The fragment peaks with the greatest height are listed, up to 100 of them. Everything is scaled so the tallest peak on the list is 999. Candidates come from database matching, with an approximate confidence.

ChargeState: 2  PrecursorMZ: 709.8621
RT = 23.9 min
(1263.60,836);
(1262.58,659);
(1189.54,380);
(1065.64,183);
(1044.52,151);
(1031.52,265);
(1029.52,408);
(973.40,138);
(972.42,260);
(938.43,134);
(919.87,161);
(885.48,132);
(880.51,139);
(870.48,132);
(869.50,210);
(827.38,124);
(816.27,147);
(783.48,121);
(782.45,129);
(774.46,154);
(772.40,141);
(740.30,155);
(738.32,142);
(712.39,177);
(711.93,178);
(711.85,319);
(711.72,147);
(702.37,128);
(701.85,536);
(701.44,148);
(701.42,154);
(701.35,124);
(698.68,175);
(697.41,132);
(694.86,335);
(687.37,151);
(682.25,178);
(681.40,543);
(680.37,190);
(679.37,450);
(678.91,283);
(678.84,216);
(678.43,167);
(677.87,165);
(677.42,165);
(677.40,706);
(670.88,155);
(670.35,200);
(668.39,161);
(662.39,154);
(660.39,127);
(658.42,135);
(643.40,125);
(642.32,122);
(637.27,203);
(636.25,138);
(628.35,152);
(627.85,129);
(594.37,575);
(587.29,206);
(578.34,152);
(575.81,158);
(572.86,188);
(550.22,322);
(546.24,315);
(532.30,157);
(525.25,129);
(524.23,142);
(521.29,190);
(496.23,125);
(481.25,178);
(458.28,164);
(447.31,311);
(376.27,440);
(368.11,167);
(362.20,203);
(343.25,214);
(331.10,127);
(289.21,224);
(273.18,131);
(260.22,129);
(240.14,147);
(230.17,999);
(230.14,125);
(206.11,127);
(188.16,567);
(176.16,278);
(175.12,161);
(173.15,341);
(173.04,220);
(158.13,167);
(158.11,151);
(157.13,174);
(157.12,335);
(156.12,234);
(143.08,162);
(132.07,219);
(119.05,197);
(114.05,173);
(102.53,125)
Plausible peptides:
1. [+229.1629]-C[+57.0215]C[+57.0215]STSFAK[+229.1629] (probable)
Mods: a TMT 6/10/11-plex tag on the N-terminus, carbamidomethylation on C1, carbamidomethylation on C2 and a TMT 6/10/11-plex tag on K8; Molecular formula: C54[13C]8H101N13[15N]2O18S2; Theoretical neutral mass: 1417.7100 Da; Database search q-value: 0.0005; Precursor neutral mass: 1417.710 Da; Order not fixed by the main ion series: none
Fragment annotation: whole tag at 230.17, a1 at 362.20, y1 at 376.27, y2 at 447.31, b2 at 550.22, y3 at 594.37, b3 at 637.27, y4 at 681.40, parent-17(2+) at 701.35, b4 at 738.32, y5 at 782.45, y6 at 869.50, b6 at 972.42, y7 at 1029.52

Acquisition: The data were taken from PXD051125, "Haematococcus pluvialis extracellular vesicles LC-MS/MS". The study profiles the proteins of extracellular vesicles isolated from the culture medium of the microalga Haematococcus pluvialis at three growth stages (green vegetative motile, green nonmotile, red nonmotile cyst), grown under high light and sodium acetate stress. Two biological replicates per stage were TMT-labelled, pooled, and fractionated by HPLC before LC-MS/MS. EVs isolated from culture medium; proteins extracted with an exosome protein kit, reduced with DTT, alkylated with iodoacetamide, trypsin digested, C18 desalted, TMT labelled, HPLC fractionated, LC-MS/MS, MaxQuant. Recorded for this sample: organism: Haematococcus pluvialis; material: extracellular vesicles from culture medium; treatment: high light (350 µmol/m2/s) and sodium acetate (45 mM) stress; extract: exosome protein extraction kit, tryptic peptides; method: TMT labelling, HPLC fractionation, LC-MS/MS. Protease for the digest: trypsin.